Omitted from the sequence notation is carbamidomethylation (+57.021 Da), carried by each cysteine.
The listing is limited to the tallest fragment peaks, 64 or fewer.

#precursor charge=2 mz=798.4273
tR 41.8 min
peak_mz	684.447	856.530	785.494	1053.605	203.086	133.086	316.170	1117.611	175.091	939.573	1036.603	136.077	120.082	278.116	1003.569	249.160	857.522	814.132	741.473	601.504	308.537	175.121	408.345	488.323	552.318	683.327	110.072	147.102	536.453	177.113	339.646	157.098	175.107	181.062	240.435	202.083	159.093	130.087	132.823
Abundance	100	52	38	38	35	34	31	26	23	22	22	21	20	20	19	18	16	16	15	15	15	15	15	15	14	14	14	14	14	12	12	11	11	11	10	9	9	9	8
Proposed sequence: MALYNM[Oxidation]ATPVSILR
Estimated confidence: 99%
Mods: oxidation on M6
Chemical formula: C70H118N18O20S2
Error: +11.9 ppm
Backbone bonds with an ion: 9 of 13
Source protein: Nucleoprotein (NP, A0A6G9JWQ2)
Organism: Influenza B
Identified fragments: 136.08 [Imm-Y], 175.09 [a2], 175.12 [y1], 203.09 [b2], 278.12 [internal-YN], 316.17 [b3], 488.32 [y4], 684.45 [y6], 785.49 [y7], 856.53 [y8], 939.57 [y9-CH4SO], 1003.57 [y9], 1117.61 [y10]

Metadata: Species in the dataset: Influenza B virus and Influenza B virus (B/Yamanashi/61/2008). Experimental condition: strain: B/Yamanashi/61/2008; extract: in-gel tryptic digest. Peptides were produced with trypsin as the protease. The mass spectrometer was Q Exactive.